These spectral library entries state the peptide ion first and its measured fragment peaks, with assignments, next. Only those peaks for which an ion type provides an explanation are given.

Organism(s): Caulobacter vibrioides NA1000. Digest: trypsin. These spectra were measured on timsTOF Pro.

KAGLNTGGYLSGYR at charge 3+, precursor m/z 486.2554
482.236/100 y4
595.319/50 y5
699.373/22 b8
862.437/21 b9
815.411/18 y7
395.200/15 y3
467.261/8 b5-NH3
370.247/7 b4
484.287/7 b5
834.444/5 a9
681.365/5 b8-H2O
845.430/5 b9-NH3
465.204/5 y4-NH3
464.229/4 y4-H2O
844.434/4 b9-H2O
758.378/3 y6
321.153/3 y2-NH3
312.676/3 b7-H2O²⁺
284.165/3 b6-H2O²⁺
642.362/2 b7
479.263/2 b10-H2O²⁺
624.340/2 b7-H2O
578.290/2 y5-NH3
Estimated confidence: high

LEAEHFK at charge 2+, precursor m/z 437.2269
631.321/100 y5
338.145/65 internal-AEH
760.360/63 y6
294.182/44 y2
560.280/38 y4
431.244/26 y3
215.141/17 a2
320.138/11 internal-AEH-H2O
742.362/11 y6-H2O
314.167/10 b3
243.137/7 b2
743.335/7 y6-NH3
Estimated confidence: high